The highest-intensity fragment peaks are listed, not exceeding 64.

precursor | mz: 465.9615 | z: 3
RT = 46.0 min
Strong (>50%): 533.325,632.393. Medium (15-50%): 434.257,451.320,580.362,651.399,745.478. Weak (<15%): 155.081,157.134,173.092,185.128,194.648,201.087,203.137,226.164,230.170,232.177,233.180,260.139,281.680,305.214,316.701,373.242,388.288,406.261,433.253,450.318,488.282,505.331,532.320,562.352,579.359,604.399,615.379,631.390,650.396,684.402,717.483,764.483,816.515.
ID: (tmtpro)-EVVLAEK(tmtpro) (confidence 90%)
Mods: a TMTpro tag on the N-terminus and a TMTpro tag on K7
Chemical formula: C51[13C]14H112N10[15N]4O18
Monoisotopic mass: 1394.8630 Da
Intensity explained: 93%
Backbone bonds with an ion: 6 of 6
Measured neutral mass: 1394.863 Da
Order not fixed by the main ion series: none
Peak labels:
451.320,y1
226.164,y1^2+
580.362,y2
651.399,y3
764.483,y4
434.257,b1
533.325,b2
632.393,b3
745.478,b4
816.515,b5
562.352,y2-H2O
281.680,y2-H2O^2+
406.261,a1
505.331,a2
604.399,a3
717.483,a4
157.134,int. LA-CO
173.092,int. AE-CO
185.128,int. LA
201.087,int. AE
305.214,cleaved tag

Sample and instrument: This one is from Mus musculus. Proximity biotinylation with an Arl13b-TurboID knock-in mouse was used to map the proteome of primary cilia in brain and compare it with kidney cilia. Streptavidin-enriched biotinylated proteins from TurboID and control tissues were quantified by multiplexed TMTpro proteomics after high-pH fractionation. Conditions of this sample: extract: streptavidin-enriched biotinylated proteins; fraction: fraction 4. The digesting enzyme was trypsin. Fragmentation = HCD.